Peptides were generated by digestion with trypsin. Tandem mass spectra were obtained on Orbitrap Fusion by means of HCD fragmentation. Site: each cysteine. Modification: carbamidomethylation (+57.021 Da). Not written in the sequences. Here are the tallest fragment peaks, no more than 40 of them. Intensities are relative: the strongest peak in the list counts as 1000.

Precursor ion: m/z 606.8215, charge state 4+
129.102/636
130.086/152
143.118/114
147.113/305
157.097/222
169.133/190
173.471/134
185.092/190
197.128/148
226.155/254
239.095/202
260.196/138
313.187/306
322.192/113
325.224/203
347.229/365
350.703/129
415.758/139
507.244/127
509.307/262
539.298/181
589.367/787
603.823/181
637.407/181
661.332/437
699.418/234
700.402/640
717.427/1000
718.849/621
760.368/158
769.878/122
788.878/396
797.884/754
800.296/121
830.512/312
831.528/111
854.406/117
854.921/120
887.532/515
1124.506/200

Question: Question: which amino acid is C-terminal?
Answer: Lysine, written K.

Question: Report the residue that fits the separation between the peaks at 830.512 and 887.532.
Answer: Between the peaks lies a gap of 57.020, matching glycine (G), for which the residue mass is 57.021.

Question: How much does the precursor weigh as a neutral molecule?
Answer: Neutral mass: 2423.257 Da; formula: (m/z − 1.00728) × 4.

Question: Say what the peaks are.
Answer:
129.102 y1-H2O
130.086 y1-NH3
147.113 y1
157.097 b3++
185.092 b2
197.128 y4+++
226.155 internal PK
260.196 y2
313.187 b3
325.224 internal KPV
347.229 y3
350.703 y5-NH3++
415.758 y6++
509.307 b5
539.298 b10++
589.367 y4
603.823 b11++
637.407 b6
661.332 b12++
699.418 y5-H2O
700.402 y5-NH3
717.427 y5
718.849 b13++
760.368 b14-H2O++
788.878 b15-H2O++
797.884 b15++
830.512 y6
887.532 y7

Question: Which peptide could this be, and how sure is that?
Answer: SPKPVKPVEDEDDTGLQK[GG]SLK (99%)

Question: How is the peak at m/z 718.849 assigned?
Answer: m/z: 718.849 | Ion: b13++ | Description: the first 13 residues (SPKPVKPVEDEDD), charge 2+

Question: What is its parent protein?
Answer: Protocadherin 1 (Pcdh1, F7BJK1), residues 757 to 777.

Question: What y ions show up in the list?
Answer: y1, y2, y3, y4, y5, y6 and y7.

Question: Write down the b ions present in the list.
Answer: b2, b3, b5, b6, b10, b11, b12, b13 and b15.